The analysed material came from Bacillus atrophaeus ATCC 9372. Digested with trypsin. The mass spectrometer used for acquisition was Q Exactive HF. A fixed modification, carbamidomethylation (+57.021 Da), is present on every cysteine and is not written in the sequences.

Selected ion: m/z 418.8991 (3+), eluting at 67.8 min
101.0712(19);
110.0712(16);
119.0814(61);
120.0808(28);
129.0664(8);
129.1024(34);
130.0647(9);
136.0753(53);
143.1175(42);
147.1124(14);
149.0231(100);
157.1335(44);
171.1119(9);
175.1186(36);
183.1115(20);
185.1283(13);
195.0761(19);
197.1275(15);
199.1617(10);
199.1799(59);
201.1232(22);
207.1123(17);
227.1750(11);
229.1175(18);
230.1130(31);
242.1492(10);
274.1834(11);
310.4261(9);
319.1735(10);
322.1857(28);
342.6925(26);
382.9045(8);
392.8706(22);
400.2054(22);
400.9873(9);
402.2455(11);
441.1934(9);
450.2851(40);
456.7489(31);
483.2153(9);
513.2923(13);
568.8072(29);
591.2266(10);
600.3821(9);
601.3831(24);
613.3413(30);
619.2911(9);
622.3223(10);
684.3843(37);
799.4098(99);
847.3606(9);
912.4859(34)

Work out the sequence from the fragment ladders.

The precursor has m/z 418.8991 and charge 3+, which gives a neutral mass of 1253.675 Da.

In the y series, reading runs from the C-terminus and begins at water plus a proton (19.018):
y1 175.1186: +156.1008 = R
y2 322.1857: +147.0671 = F
y3 450.2851: +128.0994 = K
y4 613.3413: +163.0562 = Y
y5 684.3843: +71.0430 = A
y6 799.4098: +115.0255 = D
y7 912.4859: +113.0761 = L/I
Final y -> MH+: 342.20 = a gap that may be R + W (this step gives no order)

Sequence with mass gaps: <342.20>LDAYKFR. L = Leu or Ile.

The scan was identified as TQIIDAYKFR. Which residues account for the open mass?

342.20 = TQI (calculated 342.190)
Peptide mass: 1253.677 Da (calculated).

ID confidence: high
Peak assignments: y1+ 175.1186, y2+ 322.1857, y3+ 450.2851, y4+ 613.3413, y5+ 684.3843, y5++ 342.6925, y6+ 799.4098, y6++ 400.2054, y7+ 912.4859, y7++ 456.7489, y8++ 513.2923, b2+ 230.1130, y9-NH3++ 568.8072, int II-CO 199.1799, int ID-CO 201.1232, int II 227.1750, int ID 229.1175, int QI 242.1492, Q immonium 101.0712, F immonium 120.0808, Y immonium 136.0753